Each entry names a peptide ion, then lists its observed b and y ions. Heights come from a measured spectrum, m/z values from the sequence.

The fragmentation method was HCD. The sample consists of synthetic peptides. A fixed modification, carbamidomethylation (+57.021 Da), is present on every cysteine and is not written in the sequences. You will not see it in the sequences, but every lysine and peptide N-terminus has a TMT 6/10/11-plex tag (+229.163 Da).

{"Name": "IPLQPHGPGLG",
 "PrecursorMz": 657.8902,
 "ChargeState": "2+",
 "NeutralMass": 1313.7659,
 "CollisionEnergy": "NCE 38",
 "ions": [[189.123, 50, "y2"], [343.198, 220, "y4"], [343.254, 919, "b1"], [400.219, 300, "y5"], [440.307, 70, "b2"], [458.284, 270, "b6^2"], [486.795, 220, "b7^2"], [537.278, 130, "y6"], [553.391, 370, "b3"], [563.832, 220, "b9^2"], [620.374, 50, "b10^2"], [634.331, 260, "y7"], [681.450, 999, "b4"], [915.561, 140, "b6"], [972.526, 210, "y10"]]}

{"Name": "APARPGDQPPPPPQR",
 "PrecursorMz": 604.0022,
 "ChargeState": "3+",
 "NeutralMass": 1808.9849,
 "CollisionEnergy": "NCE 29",
 "ions": [[447.753, 999, "b7^2"], [511.783, 300, "b8^2"], [755.400, 200, "y14^2"], [788.441, 200, "y7"], [818.444, 200, "b14^2"], [916.500, 300, "y8"]]}

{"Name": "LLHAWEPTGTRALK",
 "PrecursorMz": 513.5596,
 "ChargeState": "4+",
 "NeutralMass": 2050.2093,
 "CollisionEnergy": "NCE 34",
 "ions": [[297.202, 410, "b3^2"], [332.721, 170, "b4^2"], [343.254, 60, "b1"], [358.227, 70, "y8^3"], [376.276, 50, "y1"], [425.760, 90, "b5^2"], [437.787, 40, "y6^2"], [456.338, 290, "b2"], [488.311, 80, "y7^2"], [490.282, 190, "b6^2"], [532.633, 10, "y12^3"], [536.837, 999, "y8^2"], [560.397, 20, "y3"], [593.397, 120, "b3"], [601.359, 300, "y9^2"], [664.434, 110, "b4"], [694.398, 290, "y10^2"], [729.917, 140, "y11^2"], [850.514, 20, "b5"], [979.556, 10, "b6"]]}

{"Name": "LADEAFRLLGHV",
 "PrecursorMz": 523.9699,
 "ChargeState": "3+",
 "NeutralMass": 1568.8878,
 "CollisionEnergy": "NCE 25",
 "ions": [[118.086, 60, "y1"], [255.145, 50, "y2"], [312.167, 90, "y3"], [425.251, 30, "y4"], [456.774, 90, "y8^2"], [516.787, 40, "b7^2"], [521.296, 410, "y9^2"], [529.318, 310, "b3"], [573.329, 30, "b8^2"], [629.871, 180, "b9^2"], [658.382, 999, "b10^2"], [726.912, 350, "b11^2"], [729.398, 30, "b5"]]}

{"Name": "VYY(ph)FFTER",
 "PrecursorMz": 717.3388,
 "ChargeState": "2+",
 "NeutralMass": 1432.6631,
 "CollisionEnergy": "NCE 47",
 "ions": [[175.119, 999, "y1"], [304.162, 190, "y2"], [329.239, 709, "b1"], [405.209, 130, "y3"], [492.302, 709, "b2"], [552.278, 60, "y4"], [699.346, 50, "y5"], [735.332, 300, "b3"], [882.400, 80, "b4"], [942.376, 10, "y6"], [1105.439, 20, "y7"]]}

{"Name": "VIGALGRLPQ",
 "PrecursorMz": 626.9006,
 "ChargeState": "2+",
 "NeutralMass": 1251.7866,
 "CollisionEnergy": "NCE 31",
 "ions": [[244.129, 799, "y2"], [329.239, 999, "b1"], [442.323, 400, "b2"], [448.798, 799, "b7^2"], [505.340, 200, "b8^2"], [570.381, 200, "b4"], [811.478, 400, "y8"], [924.562, 599, "y9"]]}

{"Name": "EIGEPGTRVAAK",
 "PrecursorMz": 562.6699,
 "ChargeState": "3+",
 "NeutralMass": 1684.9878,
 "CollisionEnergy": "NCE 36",
 "ions": [[359.213, 160, "b1"], [376.276, 130, "y1"], [387.263, 20, "y5^2"], [447.313, 120, "y2"], [466.298, 10, "y7^2"], [472.297, 80, "b2"], [514.824, 999, "y8^2"], [518.350, 200, "y3"], [529.318, 110, "b3"], [535.296, 70, "b8^2"], [579.346, 40, "y9^2"], [607.856, 60, "y10^2"], [617.418, 140, "y4"], [620.348, 10, "b10^2"], [655.867, 20, "b11^2"], [658.361, 659, "b4"], [664.398, 150, "y11^2"], [755.414, 10, "b5"], [812.435, 40, "b6"], [913.483, 20, "b7"], [1028.641, 20, "y8"], [1214.705, 10, "y10"]]}

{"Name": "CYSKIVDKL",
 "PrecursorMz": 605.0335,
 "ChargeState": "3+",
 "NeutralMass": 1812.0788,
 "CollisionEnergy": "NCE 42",
 "ions": [[132.102, 10, "y1"], [390.201, 420, "b1"], [489.360, 829, "y2"], [499.281, 230, "b4^2"], [553.264, 120, "b2"], [555.823, 230, "b5^2"], [587.402, 30, "y6^2"], [604.387, 240, "y3"], [605.357, 999, "b6^2"], [630.918, 80, "y7^2"], [640.296, 110, "b3"], [662.870, 509, "b7^2"], [703.455, 240, "y4"], [712.450, 120, "y8^2"], [816.539, 150, "y5"], [997.554, 20, "b4"], [1110.638, 30, "b5"], [1324.734, 30, "b7"]]}

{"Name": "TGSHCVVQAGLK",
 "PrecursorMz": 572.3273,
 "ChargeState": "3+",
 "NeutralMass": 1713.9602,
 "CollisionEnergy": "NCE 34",
 "ions": [[306.669, 140, "b4^2"], [376.276, 250, "y1"], [386.684, 999, "b5^2"], [436.218, 649, "b6^2"], [475.271, 70, "b3"], [485.753, 290, "b7^2"], [489.360, 80, "y2"], [546.381, 450, "y3"], [549.782, 210, "b8^2"], [585.300, 70, "b9^2"], [612.330, 190, "b4"], [613.811, 30, "b10^2"], [617.418, 420, "y4"], [745.477, 260, "y5"], [772.361, 60, "b5"], [844.545, 180, "y6"], [871.429, 50, "b6"], [943.614, 30, "y7"], [970.498, 40, "b7"]]}

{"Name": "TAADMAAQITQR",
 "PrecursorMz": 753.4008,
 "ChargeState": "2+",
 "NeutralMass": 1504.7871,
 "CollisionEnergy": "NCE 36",
 "ions": [[175.119, 999, "y1"], [303.178, 50, "y2"], [331.218, 500, "b1"], [402.255, 320, "b2"], [404.225, 130, "y3"], [473.292, 160, "b3"], [517.309, 110, "y4"], [588.319, 919, "b4"], [645.368, 110, "y5"], [716.405, 90, "y6"], [719.360, 250, "b5"], [787.442, 130, "y7"], [790.397, 360, "b6"], [861.434, 230, "b7"], [918.483, 639, "y8"], [989.492, 320, "b8"], [1033.510, 140, "y9"], [1104.547, 130, "y10"], [1175.584, 170, "y11"]]}

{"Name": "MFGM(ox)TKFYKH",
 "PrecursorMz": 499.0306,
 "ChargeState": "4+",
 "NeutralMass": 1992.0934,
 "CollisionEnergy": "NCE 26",
 "ions": [[156.077, 579, "y1"], [257.171, 50, "y2^2"], [338.703, 70, "y3^2"], [412.237, 70, "y4^2"], [476.941, 20, "y7^3"], [513.335, 280, "y2"], [544.971, 30, "y9^3"], [565.301, 120, "b3"], [585.824, 270, "b6^2"], [590.866, 50, "y5^2"], [613.349, 999, "b9^3"], [641.390, 90, "y6^2"], [659.359, 170, "b7^2"], [676.398, 100, "y3"], [712.336, 30, "b4"], [740.890, 40, "b8^2"], [823.466, 80, "y4"]]}

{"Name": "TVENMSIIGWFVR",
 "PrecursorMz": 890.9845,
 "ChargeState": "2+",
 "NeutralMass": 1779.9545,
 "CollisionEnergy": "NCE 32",
 "ions": [[175.119, 949, "y1"], [274.187, 110, "y2"], [331.218, 999, "b1"], [421.256, 220, "y3"], [430.286, 649, "b2"], [559.329, 799, "b3"], [607.335, 100, "y4"], [664.357, 410, "y5"], [673.372, 460, "b4"], [777.441, 340, "y6"], [804.412, 340, "b5"], [977.557, 380, "y8"], [1004.528, 639, "b7"], [1108.597, 220, "y9"], [1117.612, 519, "b8"], [1174.634, 559, "b9"], [1222.640, 509, "y10"], [1351.683, 509, "y11"], [1360.713, 160, "b10"], [1450.751, 430, "y12"], [1507.782, 110, "b11"], [1606.850, 220, "b12"]]}

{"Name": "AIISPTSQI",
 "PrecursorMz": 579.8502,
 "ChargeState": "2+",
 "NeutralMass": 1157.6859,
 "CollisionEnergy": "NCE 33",
 "ions": [[132.102, 40, "y1"], [260.160, 90, "y2"], [301.207, 60, "b1"], [347.193, 30, "y3"], [414.291, 160, "b2"], [527.375, 410, "b3"], [545.293, 60, "y5"], [614.407, 999, "b4"], [812.508, 370, "b6"], [899.540, 140, "b7"], [1027.599, 50, "b8"]]}

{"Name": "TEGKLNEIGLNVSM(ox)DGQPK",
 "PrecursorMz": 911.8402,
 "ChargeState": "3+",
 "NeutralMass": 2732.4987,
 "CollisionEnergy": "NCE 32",
 "ions": [[331.218, 57, "b1"], [376.276, 75, "y1"], [437.774, 19, "b4^2"], [460.260, 75, "b2"], [473.328, 999, "y2"], [494.316, 38, "b5^2"], [551.337, 75, "b6^2"], [601.387, 38, "y3"], [615.858, 396, "b7^2"], [658.409, 490, "y4"], [672.400, 302, "b8^2"], [700.911, 358, "b9^2"], [757.453, 339, "b10^2"], [773.435, 151, "y5"], [814.475, 659, "b11^2"], [864.009, 490, "b12^2"], [874.540, 19, "b4"], [907.525, 170, "b13^2"], [920.471, 38, "y6"], [981.043, 38, "b14^2"], [1007.503, 170, "y7"], [1038.556, 113, "b15^2"], [1067.067, 38, "b16^2"], [1106.571, 38, "y8"], [1131.096, 94, "b17^2"], [1230.709, 57, "b7"], [1343.793, 38, "b8"], [1390.720, 38, "y11"], [1400.815, 19, "b9"]]}